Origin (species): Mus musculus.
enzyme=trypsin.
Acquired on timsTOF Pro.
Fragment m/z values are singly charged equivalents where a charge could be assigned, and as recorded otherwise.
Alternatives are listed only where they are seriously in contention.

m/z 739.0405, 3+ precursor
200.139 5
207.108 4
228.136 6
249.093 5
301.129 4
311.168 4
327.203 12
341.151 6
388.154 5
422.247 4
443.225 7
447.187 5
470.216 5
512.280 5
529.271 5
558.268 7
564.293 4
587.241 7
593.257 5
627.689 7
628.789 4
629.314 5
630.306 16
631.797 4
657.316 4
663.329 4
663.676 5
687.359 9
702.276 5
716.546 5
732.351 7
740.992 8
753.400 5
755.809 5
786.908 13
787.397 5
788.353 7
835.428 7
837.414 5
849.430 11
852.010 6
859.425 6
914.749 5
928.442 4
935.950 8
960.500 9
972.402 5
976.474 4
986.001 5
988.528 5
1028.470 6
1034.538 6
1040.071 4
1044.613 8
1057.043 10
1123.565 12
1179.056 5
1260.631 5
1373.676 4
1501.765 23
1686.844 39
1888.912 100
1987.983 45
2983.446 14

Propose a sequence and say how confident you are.
#1 NLVW(+15.99)NAGALHYSDEVEIIR, probability 90%

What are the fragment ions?
200.139 -> a2 | 228.136 -> b2 | 301.129 -> int. HY | 327.203 -> b3 | 529.271 -> b4 | 663.329 -> b12-NH3^2 | 687.359 -> y11^2 | 786.908 -> y14^2 | 835.428 -> y15-NH3^2 | 935.950 -> y16-H2O^2 | 960.500 -> y8 | 986.001 -> y17-NH3^2 | 1123.565 -> y9 | 1260.631 -> y10 | 1501.765 -> y13 | 1686.844 -> y15 | 1888.912 -> y16 | 1987.983 -> y17

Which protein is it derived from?
Collagen alpha-1(VI) chain (Col6a1, Q04857), residues 82 to 100.

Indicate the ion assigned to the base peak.
Assignment for m/z 1888.912: y16, i.e. the last 16 residues (WNAGALHYSDEVEIIR), charge 1+.

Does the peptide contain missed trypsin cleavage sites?
No site was missed.